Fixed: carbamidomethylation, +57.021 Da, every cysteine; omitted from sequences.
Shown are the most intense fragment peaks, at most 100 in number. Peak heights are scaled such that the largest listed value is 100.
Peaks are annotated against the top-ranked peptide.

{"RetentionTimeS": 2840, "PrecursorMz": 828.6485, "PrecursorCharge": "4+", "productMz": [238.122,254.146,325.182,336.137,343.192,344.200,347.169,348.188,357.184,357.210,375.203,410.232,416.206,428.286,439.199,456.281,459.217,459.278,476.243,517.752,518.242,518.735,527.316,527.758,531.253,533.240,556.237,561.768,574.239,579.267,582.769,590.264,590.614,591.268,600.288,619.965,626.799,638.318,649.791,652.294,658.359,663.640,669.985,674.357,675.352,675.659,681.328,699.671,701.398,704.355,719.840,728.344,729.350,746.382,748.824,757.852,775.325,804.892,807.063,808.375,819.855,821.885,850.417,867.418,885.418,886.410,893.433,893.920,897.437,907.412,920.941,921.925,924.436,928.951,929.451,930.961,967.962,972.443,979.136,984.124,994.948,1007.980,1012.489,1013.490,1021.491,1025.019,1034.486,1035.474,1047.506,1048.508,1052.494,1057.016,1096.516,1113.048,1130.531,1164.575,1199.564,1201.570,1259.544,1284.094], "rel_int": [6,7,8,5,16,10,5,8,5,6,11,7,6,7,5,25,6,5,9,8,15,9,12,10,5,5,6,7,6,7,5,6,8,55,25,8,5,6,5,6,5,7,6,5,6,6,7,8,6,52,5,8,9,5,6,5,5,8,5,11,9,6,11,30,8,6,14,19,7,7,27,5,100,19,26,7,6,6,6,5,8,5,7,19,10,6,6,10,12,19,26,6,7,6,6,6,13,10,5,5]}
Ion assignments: b3-H2O = 254.146; b4-H2O = 325.182; b4 = 343.192; AFQ internal = 347.169; y3 = 348.188; ATAI internal = 357.210; a5 = 428.286; b5 = 456.281; y4-NH3 = 459.217; y4 = 476.243; y9-H2O²⁺ = 517.752; y9-NH3²⁺ = 518.242; b6 = 527.316; PSAFQ internal = 531.253; y5-NH3 = 574.239; y5 = 591.268; y10²⁺ = 600.288; y11-H2O²⁺ = 626.799; b7 = 674.357; y6 = 704.355; y23³⁺ = 807.063; y7 = 867.418; b18²⁺ = 893.433; y8-NH3 = 907.412; y8 = 924.436; b19²⁺ = 928.951; b19²⁺ iso1 = 929.451; y18²⁺ = 967.962; b21-NH3²⁺ = 1012.489; y9-H2O = 1034.486; y9-NH3 = 1035.474; y30³⁺ = 1047.506; y9 = 1052.494; y10 = 1199.564; y23-NH3²⁺ = 1201.570
Candidate peptides:
- VATAIAM[Oxidation]AFDNAALHGTNAPSAFQGYLDQSNK via the M+1 peak [0.60]
- VATAIAM[Oxidation]AFDN[Deamidated]AALHGTNAPSAFQGYLDQSNK [0.15]
- none of these [0.25]
The extra dalton could be deamidation or an isotope peak.

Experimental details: The material is from Mycobacterium phage Bxb1. Recorded for this sample: material: purified phage particles; extract: SDS lysate, S-trap tryptic digest. Proteolytic enzyme: trypsin. Source instrument: timsTOF Pro 2.